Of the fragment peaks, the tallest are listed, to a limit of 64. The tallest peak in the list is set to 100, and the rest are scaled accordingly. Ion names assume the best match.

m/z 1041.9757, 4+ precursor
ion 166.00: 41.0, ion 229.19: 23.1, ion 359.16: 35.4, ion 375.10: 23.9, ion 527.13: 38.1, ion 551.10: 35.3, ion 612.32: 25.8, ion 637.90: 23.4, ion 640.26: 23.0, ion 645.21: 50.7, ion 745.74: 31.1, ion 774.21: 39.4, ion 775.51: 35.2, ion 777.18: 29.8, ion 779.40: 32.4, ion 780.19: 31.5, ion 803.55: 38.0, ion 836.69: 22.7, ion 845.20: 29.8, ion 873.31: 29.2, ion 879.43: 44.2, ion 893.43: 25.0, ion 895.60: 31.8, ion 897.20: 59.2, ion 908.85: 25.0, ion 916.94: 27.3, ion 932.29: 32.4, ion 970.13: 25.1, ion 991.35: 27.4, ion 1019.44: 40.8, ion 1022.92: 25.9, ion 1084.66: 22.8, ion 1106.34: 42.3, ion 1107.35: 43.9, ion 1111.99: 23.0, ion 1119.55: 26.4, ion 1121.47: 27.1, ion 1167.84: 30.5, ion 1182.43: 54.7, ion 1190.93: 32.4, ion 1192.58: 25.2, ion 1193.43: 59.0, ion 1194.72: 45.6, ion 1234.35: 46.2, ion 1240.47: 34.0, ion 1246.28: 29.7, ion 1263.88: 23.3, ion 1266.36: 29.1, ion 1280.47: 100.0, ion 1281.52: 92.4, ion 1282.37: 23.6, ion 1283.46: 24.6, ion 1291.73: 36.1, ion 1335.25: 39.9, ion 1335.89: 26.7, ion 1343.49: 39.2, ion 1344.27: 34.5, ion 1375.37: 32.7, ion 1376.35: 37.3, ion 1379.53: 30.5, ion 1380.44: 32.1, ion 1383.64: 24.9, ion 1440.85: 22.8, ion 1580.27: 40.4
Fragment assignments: no ion series assigned
Putative peptide: unassigned
Precursor neutral mass: 4163.874 Da

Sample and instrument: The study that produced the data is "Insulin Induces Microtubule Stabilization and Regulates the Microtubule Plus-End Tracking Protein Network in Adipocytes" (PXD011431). The study covers Rattus norvegicus and Mus musculus. Fragment masses are of low resolution, good to about 0.5 m/z.